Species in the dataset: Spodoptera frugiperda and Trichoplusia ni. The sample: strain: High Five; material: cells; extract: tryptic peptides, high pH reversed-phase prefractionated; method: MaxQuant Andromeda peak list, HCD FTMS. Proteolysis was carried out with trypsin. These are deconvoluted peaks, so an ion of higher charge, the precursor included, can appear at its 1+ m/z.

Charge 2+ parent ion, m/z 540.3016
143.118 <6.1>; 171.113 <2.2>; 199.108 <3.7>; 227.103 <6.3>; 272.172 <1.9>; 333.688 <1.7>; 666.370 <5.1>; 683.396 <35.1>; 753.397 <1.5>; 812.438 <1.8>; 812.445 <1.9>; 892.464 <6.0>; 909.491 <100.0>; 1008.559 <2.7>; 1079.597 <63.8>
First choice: AVPEPSARPR [0.99]
Modifications: none | Elemental formula: C46H78N16O14 | Monoisotopic mass: 1078.5883 Da | Mass error: +0.3 ppm | Share of listed intensity explained: 99% | Bonds covered: 5 of 9 | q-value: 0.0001 | Residues the ladder does not order: P5-R8, P9-R10
Fragment matches: 143.12 is a2, 171.11 is b2, 199.11 is internal PE-CO, 227.10 is internal PE, 272.17 is y2, 333.69 is y6-NH3++, 666.37 is y6-NH3, 683.40 is y6, 812.44 is y7, 892.46 is y8-NH3, 909.49 is y8, 1008.56 is y9, 1079.60 is precursor